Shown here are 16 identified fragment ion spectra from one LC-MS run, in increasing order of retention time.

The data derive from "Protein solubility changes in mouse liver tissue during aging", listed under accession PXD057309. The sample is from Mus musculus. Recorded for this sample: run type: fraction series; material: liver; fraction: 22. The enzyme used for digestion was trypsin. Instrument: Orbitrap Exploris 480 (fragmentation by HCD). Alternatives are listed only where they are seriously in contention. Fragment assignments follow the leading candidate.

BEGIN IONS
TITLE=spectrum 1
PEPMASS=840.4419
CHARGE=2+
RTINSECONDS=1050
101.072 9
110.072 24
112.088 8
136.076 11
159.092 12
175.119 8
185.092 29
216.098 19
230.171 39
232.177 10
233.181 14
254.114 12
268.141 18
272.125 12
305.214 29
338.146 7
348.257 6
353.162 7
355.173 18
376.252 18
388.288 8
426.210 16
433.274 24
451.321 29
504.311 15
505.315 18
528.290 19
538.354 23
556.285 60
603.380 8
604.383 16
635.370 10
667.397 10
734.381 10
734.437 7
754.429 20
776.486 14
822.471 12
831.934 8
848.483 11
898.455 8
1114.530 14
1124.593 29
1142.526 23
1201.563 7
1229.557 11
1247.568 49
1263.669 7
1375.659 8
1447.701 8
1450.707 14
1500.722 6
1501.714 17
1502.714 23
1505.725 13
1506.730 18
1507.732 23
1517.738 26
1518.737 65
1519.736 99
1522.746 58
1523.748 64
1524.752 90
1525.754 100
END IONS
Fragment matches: 101.072 [Imm-Q], 112.088 [Imm-R-NH3], 159.092 [Imm-W], 185.092 [b2], 254.114 [b3-H2O], 272.125 [b3], 305.214 [cleaved tag], 451.321 [y1], 528.290 [a5], 538.354 [y2], 556.285 [b5], 667.397 [y3], 754.429 [y4], 831.934 [p-NH3++], 1114.530 [a10], 1124.593 [y7], 1142.526 [b10], 1201.563 [a11], 1229.557 [b11], 1263.669 [y8-NH3]
Top hit: (ac)-AASQRPSWSESK(tmtpro) (0.99)
Chemical formula: C66[13C]7H115N19[15N]2O24
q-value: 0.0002

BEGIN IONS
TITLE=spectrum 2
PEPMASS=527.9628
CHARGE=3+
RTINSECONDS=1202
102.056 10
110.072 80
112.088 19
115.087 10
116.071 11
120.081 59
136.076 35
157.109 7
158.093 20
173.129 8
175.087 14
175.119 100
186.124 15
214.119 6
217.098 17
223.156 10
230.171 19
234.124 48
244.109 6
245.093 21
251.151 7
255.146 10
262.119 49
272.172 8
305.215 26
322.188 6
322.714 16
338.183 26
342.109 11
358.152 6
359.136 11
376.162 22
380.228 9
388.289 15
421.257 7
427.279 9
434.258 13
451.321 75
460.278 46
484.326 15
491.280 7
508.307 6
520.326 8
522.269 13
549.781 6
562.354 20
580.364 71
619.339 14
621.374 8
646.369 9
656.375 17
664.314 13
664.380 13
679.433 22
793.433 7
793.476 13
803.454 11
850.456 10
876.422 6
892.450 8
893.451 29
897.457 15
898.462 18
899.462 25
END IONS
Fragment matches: 102.056 [Imm-E], 110.072 [Imm-H], 112.088 [Imm-R-NH3], 157.109 [y1-H2O], 158.093 [y1-NH3], 175.119 [y1], 255.146 [y2-NH3], 272.172 [y2], 305.215 [cleaved tag], 434.258 [b1], 484.326 [y4], 491.280 [b2], 549.781 [b8++], 619.339 [b3], 656.375 [y6], 793.433 [y7], 850.456 [y8]
Top hit: (tmtpro)-EGQLGHGDVLPR (0.99)
Chemical formula: C62[13C]7H113N19[15N]2O21
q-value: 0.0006

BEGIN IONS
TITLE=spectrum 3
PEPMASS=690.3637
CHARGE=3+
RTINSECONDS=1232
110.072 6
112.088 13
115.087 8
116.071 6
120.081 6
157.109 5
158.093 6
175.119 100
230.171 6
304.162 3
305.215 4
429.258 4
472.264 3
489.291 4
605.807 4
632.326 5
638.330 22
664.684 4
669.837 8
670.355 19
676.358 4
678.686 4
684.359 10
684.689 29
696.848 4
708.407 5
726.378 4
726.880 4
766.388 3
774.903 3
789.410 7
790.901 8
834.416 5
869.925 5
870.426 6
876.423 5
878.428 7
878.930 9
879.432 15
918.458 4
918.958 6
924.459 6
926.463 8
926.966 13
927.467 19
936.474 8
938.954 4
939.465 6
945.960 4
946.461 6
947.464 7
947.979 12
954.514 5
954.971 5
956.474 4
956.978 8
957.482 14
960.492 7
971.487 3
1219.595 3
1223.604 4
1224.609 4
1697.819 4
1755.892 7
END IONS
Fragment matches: 112.088 [Imm-R-NH3], 120.081 [Imm-F], 157.109 [y1-H2O], 158.093 [y1-NH3], 175.119 [y1], 305.215 [cleaved tag], 472.264 [y4-NH3], 489.291 [y4], 605.807 [b7++], 632.326 [y10++], 669.837 [b8++], 684.359 [p-H2O+++], 684.689 [p-NH3+++], 696.848 [y11++], 726.378 [b9++], 726.880 [b9++ isotope], 766.388 [y12-NH3++], 774.903 [y12++], 789.410 [b4-NH3], 790.901 [b10++], 834.416 [b11++], 936.474 [b5-NH3], 939.465 [b13-NH3++], 947.979 [b13++], 971.487 [y8-NH3]
Top hit: (tmtpro)-SEREFQEQLESARR (0.99)
Chemical formula: C80[13C]7H142N26[15N]2O30
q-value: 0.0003

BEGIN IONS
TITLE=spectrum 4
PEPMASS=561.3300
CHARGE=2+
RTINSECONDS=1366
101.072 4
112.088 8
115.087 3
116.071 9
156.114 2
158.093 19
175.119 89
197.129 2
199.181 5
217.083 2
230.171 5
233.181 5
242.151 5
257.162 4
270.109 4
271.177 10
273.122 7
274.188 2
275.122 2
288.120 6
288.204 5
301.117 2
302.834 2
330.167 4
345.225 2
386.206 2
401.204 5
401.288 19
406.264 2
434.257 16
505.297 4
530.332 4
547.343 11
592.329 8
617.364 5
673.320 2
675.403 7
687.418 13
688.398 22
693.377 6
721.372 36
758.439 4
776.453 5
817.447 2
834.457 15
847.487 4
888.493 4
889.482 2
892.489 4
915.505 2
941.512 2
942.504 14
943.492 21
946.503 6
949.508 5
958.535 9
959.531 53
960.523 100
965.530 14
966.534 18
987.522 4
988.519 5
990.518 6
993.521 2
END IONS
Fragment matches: 112.088 [Imm-R-NH3], 158.093 [y1-NH3], 175.119 [y1], 270.109 [internal ASE-H2O], 271.177 [y2-NH3], 288.120 [internal ASE], 288.204 [y2], 330.167 [internal SEL], 401.204 [internal ASEL], 401.288 [y3], 406.264 [a1], 434.257 [b1], 505.297 [b2], 530.332 [y4], 592.329 [b3], 617.364 [y5], 688.398 [y6], 693.377 [a4], 721.372 [b4], 834.457 [b5]
Top hit: (tmtpro)-EASELLR (0.99)
Chemical formula: C42[13C]7H85N11[15N]2O16
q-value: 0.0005

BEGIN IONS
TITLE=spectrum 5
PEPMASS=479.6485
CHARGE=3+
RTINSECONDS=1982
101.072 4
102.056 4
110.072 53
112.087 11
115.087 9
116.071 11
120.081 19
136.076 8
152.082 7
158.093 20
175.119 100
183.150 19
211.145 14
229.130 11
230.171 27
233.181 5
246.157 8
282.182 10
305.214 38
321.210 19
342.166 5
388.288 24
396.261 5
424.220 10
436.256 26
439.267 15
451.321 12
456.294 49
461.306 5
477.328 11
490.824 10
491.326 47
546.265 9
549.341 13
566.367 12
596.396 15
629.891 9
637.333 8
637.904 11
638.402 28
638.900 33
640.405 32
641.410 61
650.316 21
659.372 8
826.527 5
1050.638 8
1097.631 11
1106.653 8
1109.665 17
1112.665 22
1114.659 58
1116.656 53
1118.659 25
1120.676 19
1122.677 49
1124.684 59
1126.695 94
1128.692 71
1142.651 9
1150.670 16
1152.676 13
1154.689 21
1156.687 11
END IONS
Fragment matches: 112.087 [Imm-R-NH3], 158.093 [y1-NH3], 175.119 [y1], 229.130 [y2-NH3], 246.157 [y2], 282.182 [internal PLA], 305.214 [cleaved tag], 436.256 [b1], 439.267 [y4-NH3], 456.294 [y4], 491.326 [b3++], 549.341 [b2], 596.396 [b5++]
Top hit: (tmtpro)-MLK(tmtpro)PLAR (0.99)
Chemical formula: C53[13C]14H119N13[15N]4O14S
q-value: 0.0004

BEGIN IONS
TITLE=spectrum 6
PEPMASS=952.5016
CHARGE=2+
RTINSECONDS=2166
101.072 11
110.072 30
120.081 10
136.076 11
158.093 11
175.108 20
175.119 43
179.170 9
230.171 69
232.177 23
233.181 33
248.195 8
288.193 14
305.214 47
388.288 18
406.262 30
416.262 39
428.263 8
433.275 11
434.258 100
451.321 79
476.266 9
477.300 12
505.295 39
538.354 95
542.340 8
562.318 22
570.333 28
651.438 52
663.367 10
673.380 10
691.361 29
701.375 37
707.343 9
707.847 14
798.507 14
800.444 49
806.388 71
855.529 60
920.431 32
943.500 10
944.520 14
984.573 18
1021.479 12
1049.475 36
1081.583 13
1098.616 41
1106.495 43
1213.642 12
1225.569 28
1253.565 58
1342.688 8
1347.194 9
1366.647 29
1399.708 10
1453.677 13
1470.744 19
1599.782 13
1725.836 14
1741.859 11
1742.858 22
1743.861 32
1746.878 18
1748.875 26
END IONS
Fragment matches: 120.081 [Imm-F], 305.214 [cleaved tag], 406.262 [a1], 434.258 [b1], 451.321 [y1], 477.300 [a2], 505.295 [b2], 538.354 [y2], 562.318 [b3], 651.438 [y3], 663.367 [a4], 691.361 [b4], 798.507 [y4], 806.388 [b5], 855.529 [y5], 920.431 [b6], 943.500 [p-H2O++], 984.573 [y6], 1021.479 [a7], 1049.475 [b7], 1081.583 [y7-NH3], 1098.616 [y7], 1106.495 [b8], 1213.642 [y8], 1225.569 [a9], 1253.565 [b9], 1342.688 [y9], 1366.647 [b10], 1399.708 [y10], 1453.677 [b11], 1470.744 [y11]
Top hit: (tmtpro)-EAGEDNEGFLSK(tmtpro) (0.99)
Chemical formula: C70[13C]14H132N16[15N]4O29
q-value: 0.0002

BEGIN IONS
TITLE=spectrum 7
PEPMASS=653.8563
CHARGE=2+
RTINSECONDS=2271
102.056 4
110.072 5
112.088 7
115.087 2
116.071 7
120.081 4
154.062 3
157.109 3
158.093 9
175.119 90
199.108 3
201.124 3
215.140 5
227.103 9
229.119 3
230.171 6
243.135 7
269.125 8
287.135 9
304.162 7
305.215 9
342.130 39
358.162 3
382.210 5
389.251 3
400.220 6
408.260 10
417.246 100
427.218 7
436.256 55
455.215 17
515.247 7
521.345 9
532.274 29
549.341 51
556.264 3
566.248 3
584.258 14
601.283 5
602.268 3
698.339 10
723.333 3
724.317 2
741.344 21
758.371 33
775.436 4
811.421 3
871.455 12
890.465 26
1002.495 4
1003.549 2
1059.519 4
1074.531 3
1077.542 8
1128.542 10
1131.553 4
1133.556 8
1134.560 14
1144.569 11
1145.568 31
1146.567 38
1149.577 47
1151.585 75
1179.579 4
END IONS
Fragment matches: 102.056 [Imm-E], 112.088 [Imm-R-NH3], 157.109 [y1-H2O], 158.093 [y1-NH3], 175.119 [y1], 199.108 [internal PE-CO], 201.124 [internal DL-CO], 215.140 [internal LE-CO], 227.103 [internal PE], 229.119 [internal DL], 243.135 [internal LE], 287.135 [y2-NH3], 304.162 [y2], 305.215 [cleaved tag], 342.130 [internal PED], 358.162 [internal EDL], 400.220 [y3-NH3], 408.260 [a1], 417.246 [y3], 436.256 [b1], 455.215 [internal IPED], 515.247 [y4-NH3], 521.345 [a2], 532.274 [y4], 549.341 [b2], 584.258 [internal PEDLE], 741.344 [y6-NH3], 758.371 [y6], 775.436 [b4], 871.455 [y7], 890.465 [b5], 1003.549 [b6]
Top hit: (tmtpro)-MIPEDLER (0.99)
Chemical formula: C50[13C]7H96N12[15N]2O18S
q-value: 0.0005

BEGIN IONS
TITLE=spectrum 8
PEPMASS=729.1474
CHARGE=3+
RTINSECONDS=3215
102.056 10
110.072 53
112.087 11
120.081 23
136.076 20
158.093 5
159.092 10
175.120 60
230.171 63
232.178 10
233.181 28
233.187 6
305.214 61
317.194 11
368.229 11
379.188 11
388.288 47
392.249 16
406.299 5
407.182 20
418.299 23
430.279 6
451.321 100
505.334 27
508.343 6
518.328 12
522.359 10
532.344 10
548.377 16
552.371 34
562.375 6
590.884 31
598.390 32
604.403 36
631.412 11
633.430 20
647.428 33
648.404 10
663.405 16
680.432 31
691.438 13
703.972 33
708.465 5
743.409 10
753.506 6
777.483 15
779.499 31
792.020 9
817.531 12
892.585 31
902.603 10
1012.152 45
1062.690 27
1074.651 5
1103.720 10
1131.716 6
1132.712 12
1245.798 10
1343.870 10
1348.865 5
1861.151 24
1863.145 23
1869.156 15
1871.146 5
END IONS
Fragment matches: 305.214 [cleaved tag], 392.249 [b1], 451.321 [y1], 505.334 [b2], 552.371 [y2], 562.375 [b5++], 590.884 [b6++], 604.403 [b3], 647.428 [b7++], 663.405 [y3-NH3], 680.432 [y3], 691.438 [b4], 703.972 [b8++], 753.506 [b9++], 779.499 [y4], 817.531 [b10++], 892.585 [y5], 1062.690 [y7]
Top hit: (tmtpro)-SLVSK(tmtpro)GILVQTK(tmtpro) (0.99)
Chemical formula: C81[13C]21H180N18[15N]6O26
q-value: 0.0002

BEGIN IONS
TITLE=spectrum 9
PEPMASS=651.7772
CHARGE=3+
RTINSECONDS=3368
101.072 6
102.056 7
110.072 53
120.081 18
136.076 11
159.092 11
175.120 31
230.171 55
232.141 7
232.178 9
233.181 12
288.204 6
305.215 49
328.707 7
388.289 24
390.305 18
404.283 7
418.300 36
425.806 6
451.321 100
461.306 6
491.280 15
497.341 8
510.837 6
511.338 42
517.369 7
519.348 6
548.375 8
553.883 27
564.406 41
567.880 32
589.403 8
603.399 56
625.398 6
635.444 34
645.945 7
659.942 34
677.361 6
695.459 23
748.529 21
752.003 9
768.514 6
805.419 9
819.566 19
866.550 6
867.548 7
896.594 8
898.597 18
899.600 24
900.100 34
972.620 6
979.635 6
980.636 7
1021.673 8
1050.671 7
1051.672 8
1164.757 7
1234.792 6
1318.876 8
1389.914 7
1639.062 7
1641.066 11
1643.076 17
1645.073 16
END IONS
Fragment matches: 305.215 [cleaved tag], 390.305 [a1], 418.300 [b1], 425.806 [b2++], 451.321 [y1], 511.338 [b4++], 564.406 [y2], 567.880 [b5++], 603.399 [b6++], 635.444 [y3], 659.942 [b7++], 695.459 [b8++], 748.529 [y4], 752.003 [b9++], 768.514 [y9++], 819.566 [y5], 1021.673 [b4], 1318.876 [b7], 1389.914 [b8]
Top hit: (tmtpro)-IK(tmtpro)GNIALAIK(tmtpro) (0.99)
Chemical formula: C72[13C]21H164N16[15N]6O21
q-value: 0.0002

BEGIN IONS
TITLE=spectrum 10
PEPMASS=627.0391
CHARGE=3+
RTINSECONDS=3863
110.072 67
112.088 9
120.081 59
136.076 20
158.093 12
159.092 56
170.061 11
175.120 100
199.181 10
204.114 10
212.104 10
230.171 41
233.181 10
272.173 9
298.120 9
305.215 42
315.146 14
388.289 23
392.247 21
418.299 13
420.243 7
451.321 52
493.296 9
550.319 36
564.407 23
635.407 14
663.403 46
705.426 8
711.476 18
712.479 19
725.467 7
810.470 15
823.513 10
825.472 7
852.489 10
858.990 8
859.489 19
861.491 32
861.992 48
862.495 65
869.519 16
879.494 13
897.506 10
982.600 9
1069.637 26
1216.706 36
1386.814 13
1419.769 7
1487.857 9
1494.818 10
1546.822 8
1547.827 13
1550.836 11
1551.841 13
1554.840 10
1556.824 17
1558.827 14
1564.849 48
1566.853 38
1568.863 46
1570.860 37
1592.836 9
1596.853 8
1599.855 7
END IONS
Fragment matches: 112.088 [Imm-R-NH3], 120.081 [Imm-F], 158.093 [y1-NH3], 175.120 [y1], 305.215 [cleaved tag], 392.247 [b1], 493.296 [b2], 550.319 [b3], 635.407 [a4], 663.403 [b4], 705.426 [y3-NH3], 810.470 [b5], 852.489 [y4-NH3], 869.519 [y4], 879.494 [b6-H2O], 897.506 [b6], 982.600 [y5], 1069.637 [y6], 1216.706 [y7], 1386.814 [y9], 1487.857 [y10]
Top hit: (tmtpro)-STGIFSIFK(tmtpro)DR (0.99)
Chemical formula: C74[13C]14H141N17[15N]4O23
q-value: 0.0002

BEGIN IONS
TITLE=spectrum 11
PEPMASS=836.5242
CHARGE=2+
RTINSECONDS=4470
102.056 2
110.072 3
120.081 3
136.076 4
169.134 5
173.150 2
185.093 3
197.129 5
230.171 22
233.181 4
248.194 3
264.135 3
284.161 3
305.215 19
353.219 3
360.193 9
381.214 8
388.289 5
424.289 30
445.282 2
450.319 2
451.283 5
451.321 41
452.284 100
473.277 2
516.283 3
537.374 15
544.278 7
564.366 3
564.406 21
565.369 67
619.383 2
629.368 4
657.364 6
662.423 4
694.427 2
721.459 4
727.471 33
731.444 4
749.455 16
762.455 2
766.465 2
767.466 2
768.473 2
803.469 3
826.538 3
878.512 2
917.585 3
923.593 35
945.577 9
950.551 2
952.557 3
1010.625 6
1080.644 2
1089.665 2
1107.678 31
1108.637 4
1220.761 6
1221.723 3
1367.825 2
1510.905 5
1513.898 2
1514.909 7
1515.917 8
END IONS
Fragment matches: 120.081 [Imm-F], 136.076 [Imm-Y], 169.134 [internal PV-CO], 185.093 [internal PS], 197.129 [internal PV], 284.161 [internal SPV], 305.215 [cleaved tag], 360.193 [internal PVY], 381.214 [internal PSPV], 424.289 [a1], 451.321 [y1], 452.284 [b1], 473.277 [internal PVYL], 537.374 [a2], 544.278 [internal PSPVY], 564.406 [y2], 565.369 [b2], 657.364 [internal PSPVYL], 662.423 [b3], 721.459 [a4], 727.471 [y3], 731.444 [b4-H2O], 749.455 [b4], 826.538 [y4], 917.585 [a6], 923.593 [y5], 945.577 [b6], 1010.625 [y6], 1080.644 [a7], 1089.665 [y7-H2O], 1107.678 [y7], 1108.637 [b7], 1220.761 [y8], 1221.723 [b8]
Top hit: (tmtpro)-FLPSPVYLK(tmtpro) (0.99)
Chemical formula: C70[13C]14H132N12[15N]4O18
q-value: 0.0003

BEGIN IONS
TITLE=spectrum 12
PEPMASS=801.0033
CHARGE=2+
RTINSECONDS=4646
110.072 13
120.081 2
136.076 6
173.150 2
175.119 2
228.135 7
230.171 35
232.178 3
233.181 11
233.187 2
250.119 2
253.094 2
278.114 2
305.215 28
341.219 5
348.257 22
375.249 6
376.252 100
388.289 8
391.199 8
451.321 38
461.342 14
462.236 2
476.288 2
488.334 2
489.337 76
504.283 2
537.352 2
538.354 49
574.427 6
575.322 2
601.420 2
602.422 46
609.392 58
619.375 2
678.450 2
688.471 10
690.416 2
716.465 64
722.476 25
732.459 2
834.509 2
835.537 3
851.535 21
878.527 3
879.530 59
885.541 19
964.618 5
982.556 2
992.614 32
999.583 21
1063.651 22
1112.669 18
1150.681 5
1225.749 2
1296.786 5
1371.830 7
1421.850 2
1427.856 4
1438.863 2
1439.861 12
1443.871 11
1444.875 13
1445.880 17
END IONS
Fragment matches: 136.076 [Imm-Y], 228.135 [internal LN], 250.119 [internal NY-CO], 278.114 [internal NY], 305.215 [cleaved tag], 341.219 [internal ILN], 348.257 [a1], 376.252 [b1], 391.199 [internal LNY], 451.321 [y1], 461.342 [a2], 462.236 [internal NYIA], 489.337 [b2], 504.283 [internal ILNY], 538.354 [y2], 574.427 [a3], 602.422 [b3], 609.392 [y3], 688.471 [a4], 716.465 [b4], 722.476 [y4], 851.535 [a5], 879.530 [b5], 885.541 [y5], 964.618 [a6], 982.556 [y6-NH3], 992.614 [b6], 999.583 [y6], 1063.651 [b7], 1112.669 [y7], 1150.681 [b8], 1225.749 [y8]
Top hit: (tmtpro)-AILNYIASK(tmtpro) (0.99)
Chemical formula: C62[13C]14H127N13[15N]4O19
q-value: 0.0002

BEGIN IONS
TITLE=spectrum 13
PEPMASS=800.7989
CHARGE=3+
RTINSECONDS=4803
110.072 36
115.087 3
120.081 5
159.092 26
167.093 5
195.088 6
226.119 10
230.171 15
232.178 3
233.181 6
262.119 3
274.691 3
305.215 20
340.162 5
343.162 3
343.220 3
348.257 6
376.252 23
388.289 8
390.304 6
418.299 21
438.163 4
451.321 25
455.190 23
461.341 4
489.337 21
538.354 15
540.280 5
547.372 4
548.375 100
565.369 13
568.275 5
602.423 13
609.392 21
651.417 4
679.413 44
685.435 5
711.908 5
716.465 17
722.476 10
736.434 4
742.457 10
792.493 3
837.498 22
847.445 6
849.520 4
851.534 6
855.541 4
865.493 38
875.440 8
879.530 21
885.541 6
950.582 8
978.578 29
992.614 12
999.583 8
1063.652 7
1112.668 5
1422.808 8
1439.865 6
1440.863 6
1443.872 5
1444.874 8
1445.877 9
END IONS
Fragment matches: 110.072 [Imm-H], 120.081 [Imm-F], 159.092 [Imm-W], 167.093 [internal GH-CO], 195.088 [internal GH], 226.119 [internal PQ], 262.119 [internal FN], 274.691 [y2++], 305.215 [cleaved tag], 340.162 [internal PQN], 343.162 [internal NDL], 343.220 [y3++], 390.304 [a1], 418.299 [b1], 451.321 [y1], 455.190 [internal PQND], 548.375 [y2], 565.369 [b2], 568.275 [internal PQNDL], 651.417 [a3], 679.413 [b3], 685.435 [y3], 711.908 [y10++], 742.457 [y4], 837.498 [a4], 855.541 [y5], 865.493 [b4], 950.582 [a5], 978.578 [b5], 1422.808 [y10]
Top hit: (tmtpro)-LFNWIPQNDLLGHPK(tmtpro) (0.99)
Chemical formula: C101[13C]14H176N24[15N]4O27
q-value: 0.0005
Likely interfering peptide: (tmtpro)-AILNYIASK(tmtpro) [z=2] - 489.337 [b2], 538.354 [y2], 602.423 [b3], 609.392 [y3], 716.465 [b4], 722.476 [y4], 879.530 [b5], 885.541 [y5], 992.614 [b6], 999.583 [y6], 1063.652 [b7], 1112.668 [y7]

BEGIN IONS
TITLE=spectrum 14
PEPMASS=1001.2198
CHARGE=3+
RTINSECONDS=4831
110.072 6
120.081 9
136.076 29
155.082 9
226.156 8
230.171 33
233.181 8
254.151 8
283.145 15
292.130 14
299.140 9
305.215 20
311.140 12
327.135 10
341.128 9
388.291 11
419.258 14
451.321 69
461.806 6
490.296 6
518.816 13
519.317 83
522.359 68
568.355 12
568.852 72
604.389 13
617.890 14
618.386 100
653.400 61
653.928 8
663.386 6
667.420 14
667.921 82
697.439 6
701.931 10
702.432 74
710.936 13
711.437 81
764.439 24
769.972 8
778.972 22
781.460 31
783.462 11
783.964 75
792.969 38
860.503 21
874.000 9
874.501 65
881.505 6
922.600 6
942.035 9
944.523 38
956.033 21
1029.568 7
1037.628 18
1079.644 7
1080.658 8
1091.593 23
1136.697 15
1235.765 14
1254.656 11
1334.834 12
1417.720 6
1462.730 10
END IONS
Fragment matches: 120.081 [Imm-F], 136.076 [Imm-Y], 283.145 [internal YF-CO], 292.130 [internal YQ], 299.140 [internal YY-CO], 305.215 [cleaved tag], 311.140 [internal YF], 327.135 [internal YY], 419.258 [b1], 451.321 [y1], 461.806 [b3++], 490.296 [b2], 519.317 [b4++], 522.359 [y2], 568.852 [b5++], 618.386 [b6++], 653.400 [y3], 667.921 [b7++], 702.432 [b8-H2O++], 711.437 [b8++], 764.439 [y4-NH3], 781.460 [y4], 783.964 [b9-H2O++], 792.969 [b9++], 874.501 [b10++], 922.600 [b3], 944.523 [y5], 956.033 [b11++], 1029.568 [b12++], 1037.628 [b4], 1091.593 [y6], 1136.697 [b5], 1235.765 [b6], 1254.656 [y7], 1334.834 [b7], 1417.720 [y8]
Top hit: (tmtpro)-NAK(tmtpro)DVVVSYYYFYQMAK(tmtpro) (0.99)
Chemical formula: C123[13C]21H216N24[15N]6O36S
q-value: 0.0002

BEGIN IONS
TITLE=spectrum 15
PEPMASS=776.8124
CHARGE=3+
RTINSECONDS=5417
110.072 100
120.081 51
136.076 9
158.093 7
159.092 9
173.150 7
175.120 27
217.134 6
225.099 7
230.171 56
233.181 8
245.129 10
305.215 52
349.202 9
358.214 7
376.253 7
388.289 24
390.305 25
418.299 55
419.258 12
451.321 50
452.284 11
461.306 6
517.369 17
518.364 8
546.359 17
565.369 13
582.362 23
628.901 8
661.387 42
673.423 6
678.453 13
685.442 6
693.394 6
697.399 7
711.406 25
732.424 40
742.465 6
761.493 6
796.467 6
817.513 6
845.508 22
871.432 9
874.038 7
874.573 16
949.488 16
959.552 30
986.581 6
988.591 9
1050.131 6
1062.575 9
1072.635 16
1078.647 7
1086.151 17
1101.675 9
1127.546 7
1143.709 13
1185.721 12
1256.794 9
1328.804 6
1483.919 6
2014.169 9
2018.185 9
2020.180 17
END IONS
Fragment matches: 305.215 [cleaved tag], 390.305 [a1], 418.299 [b1], 451.321 [y1], 518.364 [a2], 546.359 [b2], 582.362 [y2], 628.901 [y5++], 661.387 [b3], 685.442 [y6++], 693.394 [y3-H2O], 711.406 [y3], 732.424 [b4], 742.465 [y7++], 817.513 [a5], 845.508 [b5], 874.038 [b10++], 959.552 [b6], 1072.635 [b7], 1143.709 [y4], 1185.721 [b8], 1256.794 [y5], 1483.919 [y7]
Top hit: (tmtpro)-LQDAINILK(tmtpro)EMK(tmtpro) (0.99)
Chemical formula: C86[13C]21H185N19[15N]6O28S
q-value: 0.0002

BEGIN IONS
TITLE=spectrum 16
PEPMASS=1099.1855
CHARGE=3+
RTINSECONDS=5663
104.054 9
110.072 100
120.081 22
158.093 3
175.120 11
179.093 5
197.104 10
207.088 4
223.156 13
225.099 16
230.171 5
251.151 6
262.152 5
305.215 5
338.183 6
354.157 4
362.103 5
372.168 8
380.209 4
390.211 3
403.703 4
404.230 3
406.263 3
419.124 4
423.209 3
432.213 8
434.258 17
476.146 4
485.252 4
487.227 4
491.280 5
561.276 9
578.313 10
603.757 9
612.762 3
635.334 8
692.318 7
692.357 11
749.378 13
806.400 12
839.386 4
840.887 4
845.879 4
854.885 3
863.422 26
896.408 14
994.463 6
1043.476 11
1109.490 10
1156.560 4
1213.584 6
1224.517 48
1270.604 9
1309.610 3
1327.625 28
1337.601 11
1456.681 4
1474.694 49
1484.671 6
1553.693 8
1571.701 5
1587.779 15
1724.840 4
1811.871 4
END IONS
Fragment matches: 104.054 [Imm-M], 110.072 [Imm-H], 120.081 [Imm-F], 158.093 [y1-NH3], 175.120 [y1], 197.104 [internal SH-CO], 207.088 [internal SH-H2O], 223.156 [internal HI-CO], 225.099 [internal SH], 251.151 [internal HI], 262.152 [y2], 305.215 [cleaved tag], 338.183 [internal SHI], 354.157 [internal FSH-H2O], 362.103 [internal MDD], 372.168 [internal FSH], 390.211 [y3], 406.263 [a1], 419.124 [internal GMDD], 434.258 [b1], 485.252 [internal IFSH], 487.227 [y4-NH3], 491.280 [b2], 561.276 [y5], 578.313 [b3], 635.334 [b4], 692.318 [y6], 692.357 [b5], 749.378 [b6], 806.400 [b7], 839.386 [y7], 845.879 [b15-H2O++], 854.885 [b15++], 863.422 [b8], 896.408 [y8], 994.463 [b9], 1043.476 [y9], 1109.490 [b10], 1156.560 [y10], 1213.584 [y11], 1224.517 [b11], 1270.604 [y12], 1309.610 [y13-H2O], 1327.625 [y13], 1337.601 [b12], 1456.681 [y14-H2O], 1474.694 [y14], 1484.671 [b13], 1553.693 [b14-H2O], 1571.701 [b14], 1587.779 [y15], 1724.840 [y16], 1811.871 [y17]
Top hit: (tmtpro)-EGSGGGGGMDDIFSHIFGGGLFGFMGNQSR (0.99)
Chemical formula: C137[13C]7H212N38[15N]2O45S2
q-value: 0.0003